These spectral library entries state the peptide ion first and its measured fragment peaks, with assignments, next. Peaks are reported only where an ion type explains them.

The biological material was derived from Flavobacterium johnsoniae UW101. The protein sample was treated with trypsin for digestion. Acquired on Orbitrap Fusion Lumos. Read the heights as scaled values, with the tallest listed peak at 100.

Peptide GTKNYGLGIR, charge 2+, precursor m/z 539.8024
131.081	6	a2
136.075	4	Imm-Y
159.076	5	b2
175.118	14	y1
230.148	5	int TK
269.159	7	b3-H2O
287.170	4	b3
335.134	2	int NYG
345.223	9	y3
383.202	5	b4-H2O
384.186	4	b4-NH3
401.212	8	b4
452.255	5	y8-NH3++
458.307	5	y4
460.768	19	y8++
511.292	5	y9++
515.328	34	y5
530.797	5	prec-H2O++
531.289	11	prec-NH3++
536.279	2	a5
564.276	3	b5
678.391	50	y6
775.407	9	y7-NH3
792.433	100	y7
903.497	3	y8-NH3
920.528	14	y8
Confidence: 0.99

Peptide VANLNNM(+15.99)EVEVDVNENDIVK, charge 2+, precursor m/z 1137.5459
171.112	24	b2
186.087	10	int AN
200.139	26	int NL-CO
215.102	9	int VD
228.134	26	int NL
244.092	18	int NE
246.181	40	y2
262.085	17	int NM(+15.99)
277.084	10	int M(+15.99)E
285.155	86	b3
299.170	10	int ANL
341.110	9	int END-H2O
342.177	10	int NLN
343.161	18	int VNE
358.136	9	int NEN
359.121	10	int END
359.265	16	y3
370.244	16	a4
391.127	9	int NM(+15.99)E
398.239	12	b4
413.216	9	int ANLN
443.213	13	int VEVD
473.162	46	int NEND
474.291	18	y4
490.194	13	int NM(+15.99)EV
495.257	12	b5-NH3
505.167	9	int NNM(+15.99)E
588.335	42	y5
609.298	20	b6-NH3
626.327	9	b6
717.377	23	y6
756.334	15	b7-NH3
814.389	13	y7-NH3
831.420	57	y7
885.370	14	b8-NH3
930.487	56	y8
1028.480	9	y9-NH3
1045.514	98	y9
1144.581	61	y10
1255.614	25	y11-H2O
1273.623	100	y11
1372.691	54	y12
1501.732	26	y13
1584.773	18	y14-CH4SO
1698.807	10	y15-CH4SO
1812.855	11	y16-CH4SO
Confidence: 0.99

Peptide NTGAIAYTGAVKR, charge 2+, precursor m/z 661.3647
175.119	12	y1
188.103	15	a2
216.098	28	b2
230.111	8	int TGA
273.120	30	b3
326.145	8	b4-H2O
327.130	11	b4-NH3
344.157	29	b4
439.228	8	b5-H2O
530.341	13	y5
631.388	26	y6
794.452	53	y7
865.489	100	y8
978.574	47	y9
1049.606	12	y10
1106.630	31	y11
Confidence: 0.99

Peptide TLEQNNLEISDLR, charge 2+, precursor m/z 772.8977
175.118	21	y1
187.143	85	a2
215.138	50	b2
243.133	14	int LE
288.202	100	y2
403.231	11	y3
490.261	41	y4
603.344	36	y5
714.378	12	y6-H2O
732.387	69	y6
845.470	29	y7
959.512	27	y8
1073.557	50	y9
1183.599	12	y10-H2O
1184.594	34	y10-NH3
1201.614	33	y10
1330.651	29	y11
Confidence: 0.99